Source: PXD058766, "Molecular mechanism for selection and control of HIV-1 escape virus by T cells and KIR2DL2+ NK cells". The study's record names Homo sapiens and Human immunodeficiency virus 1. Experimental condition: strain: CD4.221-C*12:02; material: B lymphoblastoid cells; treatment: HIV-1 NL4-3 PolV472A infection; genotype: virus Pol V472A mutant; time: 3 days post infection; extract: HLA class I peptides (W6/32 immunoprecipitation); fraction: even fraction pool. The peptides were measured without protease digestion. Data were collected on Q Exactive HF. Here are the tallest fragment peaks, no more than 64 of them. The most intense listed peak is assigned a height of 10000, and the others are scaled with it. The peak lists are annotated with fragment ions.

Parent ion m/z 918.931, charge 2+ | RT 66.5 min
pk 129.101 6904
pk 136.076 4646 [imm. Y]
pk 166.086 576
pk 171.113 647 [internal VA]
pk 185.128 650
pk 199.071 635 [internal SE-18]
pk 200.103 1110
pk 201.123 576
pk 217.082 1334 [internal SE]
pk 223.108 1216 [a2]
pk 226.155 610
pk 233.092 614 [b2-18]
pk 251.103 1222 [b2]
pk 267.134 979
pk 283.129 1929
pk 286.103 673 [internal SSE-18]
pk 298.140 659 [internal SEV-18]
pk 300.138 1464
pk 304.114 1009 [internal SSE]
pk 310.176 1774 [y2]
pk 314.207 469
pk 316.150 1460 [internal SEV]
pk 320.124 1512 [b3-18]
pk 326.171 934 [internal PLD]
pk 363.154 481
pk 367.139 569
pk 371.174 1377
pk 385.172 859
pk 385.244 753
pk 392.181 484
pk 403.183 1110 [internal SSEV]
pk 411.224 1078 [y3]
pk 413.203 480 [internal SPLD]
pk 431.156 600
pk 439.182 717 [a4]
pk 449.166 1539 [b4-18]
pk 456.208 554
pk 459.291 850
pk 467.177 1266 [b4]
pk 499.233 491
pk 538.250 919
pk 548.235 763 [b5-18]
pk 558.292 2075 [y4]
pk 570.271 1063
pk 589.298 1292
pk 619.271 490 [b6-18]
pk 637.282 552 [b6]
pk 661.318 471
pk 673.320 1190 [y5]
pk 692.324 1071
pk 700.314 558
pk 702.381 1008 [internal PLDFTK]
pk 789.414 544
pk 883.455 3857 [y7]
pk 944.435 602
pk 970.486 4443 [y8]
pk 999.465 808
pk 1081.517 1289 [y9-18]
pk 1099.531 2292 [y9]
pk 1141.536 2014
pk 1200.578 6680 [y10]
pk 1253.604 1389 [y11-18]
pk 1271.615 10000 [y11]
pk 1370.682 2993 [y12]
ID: YSSEVATESPLDFTKY
P(correct): 0.99
Could also be: none
Mods: none; Formula: C83H121N17O30; Calculated mass: 1835.8465 Da; Explained intensity: 67%; Backbone bonds with an ion: 11 of 15; From protein: Nucleolar complex protein 3 homolog (NOC3L, Q8WTT2); Protein's organism: Homo sapiens